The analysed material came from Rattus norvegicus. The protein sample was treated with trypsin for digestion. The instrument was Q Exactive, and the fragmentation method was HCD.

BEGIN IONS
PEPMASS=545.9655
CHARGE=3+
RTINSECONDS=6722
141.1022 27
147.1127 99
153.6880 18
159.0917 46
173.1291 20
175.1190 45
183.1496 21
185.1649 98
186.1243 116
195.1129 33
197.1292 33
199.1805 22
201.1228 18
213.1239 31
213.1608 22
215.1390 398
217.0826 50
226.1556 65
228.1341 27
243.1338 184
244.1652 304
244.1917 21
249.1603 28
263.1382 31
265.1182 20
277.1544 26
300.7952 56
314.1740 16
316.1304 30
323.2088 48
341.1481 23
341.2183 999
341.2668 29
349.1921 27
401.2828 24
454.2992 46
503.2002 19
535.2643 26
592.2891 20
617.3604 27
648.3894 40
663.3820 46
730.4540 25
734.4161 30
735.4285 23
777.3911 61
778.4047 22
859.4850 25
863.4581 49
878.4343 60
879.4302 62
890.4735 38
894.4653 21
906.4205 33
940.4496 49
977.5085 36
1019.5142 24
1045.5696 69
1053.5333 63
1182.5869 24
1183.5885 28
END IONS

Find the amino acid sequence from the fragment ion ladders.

The neutral mass calculated from the precursor m/z 545.9655 and charge 3+ is 1634.875 Da.

y series, C-terminal end first, starting from the mass of water plus a proton (19.018):
y1 147.1127: +128.0949 = K
y2 244.1652: +97.0525 = P
y3 341.2183: +97.0531 = P
y4 454.2992: +113.0809 = L/I
y5 617.3604: +163.0612 = Y
y6 730.4540: +113.0936 = L/I
y7 859.4850: +129.0310 = E
y8 1045.5696: +186.0846 = W
Interval from the last y ion to the full peptide (MH+): 590.31 = a gap, left open

b series, read from the N-terminus, starting from a proton (1.007):
b2 243.1338: +242.1265 = tentatively E + L/I, or K + N, order unknown
b? 777.3911: +534.2573 = a gap, left open
b? 906.4205: +129.0294 = E
b? 1019.5142: +113.0937 = L/I
b? 1182.5869: +163.0727 = Y

b 243.1338 plus y 1045.5696 differs from the neutral mass plus two protons by 348.19 = a gap, left open

The steps fix {242.1265}{348.19}WELYLPPK, where a mass stands for residues that they leave open. I and L are not distinguished.

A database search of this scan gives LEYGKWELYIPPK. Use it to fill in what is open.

LE accounts for the 242.1265 gap (calc. 242.127).
YGK accounts for the 348.19 gap (calc. 348.180).
Whole peptide: calculated 1634.871 Da, measured 1634.875.

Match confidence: 99%
Annotated peaks: 147.11 y1, 244.17 y2, 341.22 y3, 454.30 y4, 617.36 y5, 730.45 y6, 859.49 y7, 1045.57 y8, 243.13 b2, 777.39 b6, 906.42 b7, 1019.51 b8, 1182.59 b9, 226.16 y2-H2O, 323.21 y3-H2O, 215.14 a2, 878.43 a7, 186.12 internal-GK, 195.11 internal-PP, 249.16 internal-LY-CO, 277.15 internal-LY, 316.13 internal-WE, 535.26 internal-YGKW, 159.09 immonium W, 879.43 a7 iso1, 1183.59 b9 iso1